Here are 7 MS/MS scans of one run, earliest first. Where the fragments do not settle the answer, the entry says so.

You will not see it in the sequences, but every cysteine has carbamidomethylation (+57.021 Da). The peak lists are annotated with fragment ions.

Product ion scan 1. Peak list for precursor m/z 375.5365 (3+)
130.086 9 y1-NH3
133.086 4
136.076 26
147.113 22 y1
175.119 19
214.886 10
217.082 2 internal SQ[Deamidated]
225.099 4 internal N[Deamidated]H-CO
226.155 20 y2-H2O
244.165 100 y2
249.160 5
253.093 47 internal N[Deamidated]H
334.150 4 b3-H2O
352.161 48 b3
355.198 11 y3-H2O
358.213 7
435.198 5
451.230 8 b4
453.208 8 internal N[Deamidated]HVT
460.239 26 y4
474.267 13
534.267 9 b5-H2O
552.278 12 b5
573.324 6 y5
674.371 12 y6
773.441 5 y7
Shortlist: {"VN[Deamidated]HVTLSQ[Deamidated]PK": "95%"}
Chemical formula: C49H81N13O17
Calculated monoisotopic mass: 1123.5873 Da
Intensity explained: 80%
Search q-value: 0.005

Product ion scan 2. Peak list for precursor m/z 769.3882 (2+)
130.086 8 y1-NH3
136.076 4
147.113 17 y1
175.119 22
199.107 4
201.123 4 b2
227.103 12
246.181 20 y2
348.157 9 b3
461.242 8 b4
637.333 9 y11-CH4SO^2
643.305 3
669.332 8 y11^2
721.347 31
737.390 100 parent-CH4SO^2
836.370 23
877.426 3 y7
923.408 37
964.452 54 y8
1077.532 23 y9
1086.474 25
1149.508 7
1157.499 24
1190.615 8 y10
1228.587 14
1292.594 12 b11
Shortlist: {"VTM[Oxidation]LISGRCQ[Deamidated]EVK": "95%"}
Chemical formula: C63H112N18O22S2
Calculated monoisotopic mass: 1536.7640 Da
Intensity explained: 58%
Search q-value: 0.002

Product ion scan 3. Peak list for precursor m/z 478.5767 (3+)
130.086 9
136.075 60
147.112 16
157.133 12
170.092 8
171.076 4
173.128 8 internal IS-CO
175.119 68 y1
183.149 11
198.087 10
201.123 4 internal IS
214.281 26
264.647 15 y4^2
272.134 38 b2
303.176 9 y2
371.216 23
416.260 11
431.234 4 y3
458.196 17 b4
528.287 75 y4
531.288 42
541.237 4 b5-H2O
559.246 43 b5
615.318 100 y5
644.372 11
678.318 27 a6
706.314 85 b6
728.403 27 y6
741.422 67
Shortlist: {"RN[Deamidated]AN[Deamidated]TFISPQQR": "98%"}
Chemical formula: C60H96N20O21
Calculated monoisotopic mass: 1432.7059 Da
Intensity explained: 63%
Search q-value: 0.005

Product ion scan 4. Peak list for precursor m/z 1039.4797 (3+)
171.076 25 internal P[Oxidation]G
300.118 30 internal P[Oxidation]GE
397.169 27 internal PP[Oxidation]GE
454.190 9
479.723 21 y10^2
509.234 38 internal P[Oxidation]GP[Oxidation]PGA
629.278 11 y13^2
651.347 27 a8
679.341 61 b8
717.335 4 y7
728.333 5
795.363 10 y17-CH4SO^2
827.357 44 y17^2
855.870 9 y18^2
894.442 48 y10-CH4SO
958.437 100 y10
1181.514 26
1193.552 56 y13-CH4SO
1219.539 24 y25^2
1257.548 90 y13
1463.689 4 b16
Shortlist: {"GLP[Oxidation]GP[Oxidation]PGAP[Oxidation]GPQGFQGPP[Oxidation]GEP[Oxidation]GEP[Oxidation]GASGPM[Oxidation]GPR": "20%", "GLP[Oxidation]GPP[Oxidation]GAP[Oxidation]GPQGFQGP[Oxidation]PGEP[Oxidation]GEP[Oxidation]GASGPM[Oxidation]GPR": "20%"}

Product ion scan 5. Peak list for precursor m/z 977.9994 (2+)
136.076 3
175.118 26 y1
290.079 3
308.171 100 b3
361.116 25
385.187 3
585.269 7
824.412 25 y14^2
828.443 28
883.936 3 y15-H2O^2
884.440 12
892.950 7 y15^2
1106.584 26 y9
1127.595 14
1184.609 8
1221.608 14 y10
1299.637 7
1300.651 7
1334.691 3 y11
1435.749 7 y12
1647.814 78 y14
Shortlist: {"LGHPDTLN[Deamidated]Q[Deamidated]GEFKELVR": "90%"}
Chemical formula: C86H135N23O29
Calculated monoisotopic mass: 1953.9796 Da
Intensity explained: 71%
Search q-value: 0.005

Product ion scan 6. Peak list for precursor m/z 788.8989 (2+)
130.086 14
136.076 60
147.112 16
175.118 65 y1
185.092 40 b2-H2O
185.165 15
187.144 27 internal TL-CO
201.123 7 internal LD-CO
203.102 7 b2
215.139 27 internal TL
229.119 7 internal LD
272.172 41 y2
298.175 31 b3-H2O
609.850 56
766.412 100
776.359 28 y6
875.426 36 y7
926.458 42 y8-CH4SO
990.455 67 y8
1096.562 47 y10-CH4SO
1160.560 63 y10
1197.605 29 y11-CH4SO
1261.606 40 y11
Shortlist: {"TTLTGLDVQ[Deamidated]DM[Oxidation]LPR": "95%"}
Chemical formula: C66H113N17O25S
Calculated monoisotopic mass: 1575.7814 Da
Intensity explained: 70%
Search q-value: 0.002

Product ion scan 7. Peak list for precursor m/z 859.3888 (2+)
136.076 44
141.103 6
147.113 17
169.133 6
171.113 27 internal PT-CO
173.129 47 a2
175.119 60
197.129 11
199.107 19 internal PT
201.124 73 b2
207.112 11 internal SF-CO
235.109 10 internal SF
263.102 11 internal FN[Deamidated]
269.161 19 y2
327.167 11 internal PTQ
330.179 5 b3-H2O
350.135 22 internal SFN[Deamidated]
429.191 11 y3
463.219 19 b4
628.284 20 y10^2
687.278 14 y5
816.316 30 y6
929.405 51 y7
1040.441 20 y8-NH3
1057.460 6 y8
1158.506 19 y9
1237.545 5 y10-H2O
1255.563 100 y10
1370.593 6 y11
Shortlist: {"LSFN[Deamidated]PTQLEEQ[Deamidated]CHI": "99%"}
Chemical formula: C74H112N18O27S
Calculated monoisotopic mass: 1716.7665 Da
Intensity explained: 80%
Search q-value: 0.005

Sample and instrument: The sample material stems from Homo sapiens. Dental calculus demineralized, proteins extracted with a modified SP3 protocol, digested and analysed by LC-MS/MS on a Thermo Q Exactive. Sample details: material: dental calculus; extract: demineralized, SP3 protein extraction. The protease used was trypsin. MS/MS acquired on Q Exactive.